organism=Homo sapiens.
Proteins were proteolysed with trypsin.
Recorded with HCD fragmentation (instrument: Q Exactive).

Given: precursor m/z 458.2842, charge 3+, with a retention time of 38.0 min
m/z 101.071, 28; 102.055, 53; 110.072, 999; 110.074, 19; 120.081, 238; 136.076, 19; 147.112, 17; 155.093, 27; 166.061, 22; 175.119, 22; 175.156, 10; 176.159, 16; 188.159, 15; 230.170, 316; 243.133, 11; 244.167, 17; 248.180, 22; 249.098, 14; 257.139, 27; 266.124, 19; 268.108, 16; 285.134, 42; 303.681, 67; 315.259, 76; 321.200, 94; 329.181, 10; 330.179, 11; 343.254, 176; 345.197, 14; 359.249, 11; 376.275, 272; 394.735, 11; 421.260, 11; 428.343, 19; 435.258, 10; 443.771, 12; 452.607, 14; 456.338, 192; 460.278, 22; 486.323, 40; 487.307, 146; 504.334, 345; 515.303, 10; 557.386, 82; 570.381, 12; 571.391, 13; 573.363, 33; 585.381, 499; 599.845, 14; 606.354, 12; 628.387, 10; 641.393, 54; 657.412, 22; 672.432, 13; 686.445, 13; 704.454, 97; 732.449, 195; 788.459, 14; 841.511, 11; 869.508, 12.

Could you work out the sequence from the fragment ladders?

For the precursor at m/z 458.2842 in charge state 3+, the neutral mass is 1371.831 Da.

From a start of water plus a proton (19.018), the y ions read from the C-terminal end:
y1 376.275: +357.257 = K(+229.16)
y2 504.334: +128.059 = Q
y3 641.393: +137.059 = H
y4 788.459: +147.066 = F
Difference between MH+ and the last y ion: 584.38 = a gap, left open

The b series is read from the N-terminus and starts from a proton (1.007):
b1 343.254: +342.247 = L/I with the terminal +229.16
b2 456.338: +113.084 = L/I
b3 585.381: +129.043 = E
b4 732.449: +147.068 = F
b5 869.508: +137.059 = H
The gap from the last b ion to the whole peptide (MH+, less water) is 485.32, which corresponds to maybe K(+229.16) + Q; order not shown

The match is [TMT6plex]-ILEFHQK[TMT6plex] (calculated mass 1371.828 Da). The masses do not tell L from I, so that choice is not read from the ladders.

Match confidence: confident
Peak assignments: 376.275 (y1) | 504.334 (y2) | 641.393 (y3) | 321.200 (y3(2+)) | 788.459 (y4) | 394.735 (y4(2+)) | 343.254 (b1) | 456.338 (b2) | 585.381 (b3) | 732.449 (b4) | 869.508 (b5) | 435.258 (b5(2+)) | 359.249 (y1-NH3) | 486.323 (y2-H2O) | 487.307 (y2-NH3) | 315.259 (a1) | 428.343 (a2) | 557.386 (a3) | 704.454 (a4) | 841.511 (a5) | 452.607 (prec-NH3(3+)) | 243.133 (internal LE) | 257.139 (internal FH-CO) | 266.124 (internal HQ) | 285.134 (internal FH) | 101.071 (Q immonium) | 102.055 (E immonium) | 110.072 (H immonium) | 120.081 (F immonium) | 230.170 (whole tag)